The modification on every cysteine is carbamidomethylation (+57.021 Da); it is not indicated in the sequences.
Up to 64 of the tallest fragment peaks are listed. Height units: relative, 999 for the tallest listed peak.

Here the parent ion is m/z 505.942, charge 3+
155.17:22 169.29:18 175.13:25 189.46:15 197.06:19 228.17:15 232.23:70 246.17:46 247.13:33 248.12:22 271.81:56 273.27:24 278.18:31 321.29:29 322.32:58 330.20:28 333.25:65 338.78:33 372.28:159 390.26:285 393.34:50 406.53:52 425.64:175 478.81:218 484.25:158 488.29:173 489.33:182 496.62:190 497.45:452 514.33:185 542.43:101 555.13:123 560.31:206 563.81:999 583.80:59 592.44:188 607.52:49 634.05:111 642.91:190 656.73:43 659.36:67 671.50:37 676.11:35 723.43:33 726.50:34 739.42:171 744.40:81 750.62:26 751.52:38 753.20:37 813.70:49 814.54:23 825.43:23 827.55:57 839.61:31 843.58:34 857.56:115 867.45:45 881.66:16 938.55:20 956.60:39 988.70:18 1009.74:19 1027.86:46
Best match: EKSNEGVIVAVGTGR, secure
Mods: none; Backbone bonds with an ion: 8 of 14; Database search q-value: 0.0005; Neutral mass: 1514.804 Da; Order taken from the database: E1-V7
Assignments:
155.17 22 ?
169.29 18 ?
175.13 25 y1
189.46 15 ?
197.06 19 ?
228.17 15 ?
232.23 70 y2
246.17 46 ?
247.13 33 ?
248.12 22 ?
271.81 56 ?
273.27 24 ?
278.18 31 ?
321.29 29 ?
322.32 58 ?
330.20 28 y7++
333.25 65 y3
338.78 33 ?
372.28 159 y4-H2O
390.26 285 y4
393.34 50 ?
406.53 52 ?
425.64 175 ?
478.81 218 b9++
484.25 158 ?
488.29 173 ?
489.33 182 y5
496.62 190 ?
497.45 452 ?
514.33 185 b10++
542.43 101 y6-H2O
555.13 123 b11-H2O++
560.31 206 y6 or a5
563.81 999 b11++
583.80 59 ?
592.44 188 b12++
607.52 49 ?
634.05 111 b13-H2O++
642.91 190 b13++
656.73 43 ?
659.36 67 y7
671.50 37 b14++
676.11 35 ?
723.43 33 ?
726.50 34 ?
739.42 171 ?
744.40 81 b7
750.62 26 ?
751.52 38 ?
753.20 37 ?
813.70 49 ?
814.54 23 ?
825.43 23 ?
827.55 57 ?
839.61 31 ?
843.58 34 ?
857.56 115 b8
867.45 45 ?
881.66 16 ?
938.55 20 b9-H2O
956.60 39 b9
988.70 18 ?
1009.74 19 ?
1027.86 46 ?

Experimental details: organism=Staphylococcus aureus subsp. aureus str. Newman. Experimental condition: strain: Newman; material: cells; medium: chemically defined medium without methionine; treatment: methionine addition after methionine deprivation; dose: 10 mM methionine. For digestion, trypsin was used. Fragments were measured at unit resolution, so match them within 0.5 m/z.